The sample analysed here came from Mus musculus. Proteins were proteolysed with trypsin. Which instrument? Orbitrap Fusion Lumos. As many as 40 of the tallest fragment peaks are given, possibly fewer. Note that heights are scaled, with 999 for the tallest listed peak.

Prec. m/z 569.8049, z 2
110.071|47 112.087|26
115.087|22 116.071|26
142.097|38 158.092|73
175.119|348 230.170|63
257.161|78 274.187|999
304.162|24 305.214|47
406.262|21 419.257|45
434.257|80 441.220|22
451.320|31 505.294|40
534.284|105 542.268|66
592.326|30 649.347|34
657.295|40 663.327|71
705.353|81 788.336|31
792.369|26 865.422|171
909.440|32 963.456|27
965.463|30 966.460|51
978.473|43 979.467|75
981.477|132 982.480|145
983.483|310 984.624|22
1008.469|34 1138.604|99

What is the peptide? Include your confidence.
  [TMTpro]-EASGTDVR	99%

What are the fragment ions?
112.087 -> R-NH3 immonium, 158.092 -> y(1)-NH3, 175.119 -> y(1), 257.161 -> y(2)-NH3, 274.187 -> y(2), 305.214 -> whole tag, 406.262 -> a(1), 434.257 -> b(1), 505.294 -> b(2), 592.326 -> b(3), 649.347 -> b(4), 705.353 -> y(7), 865.422 -> b(6), 1138.604 -> precursor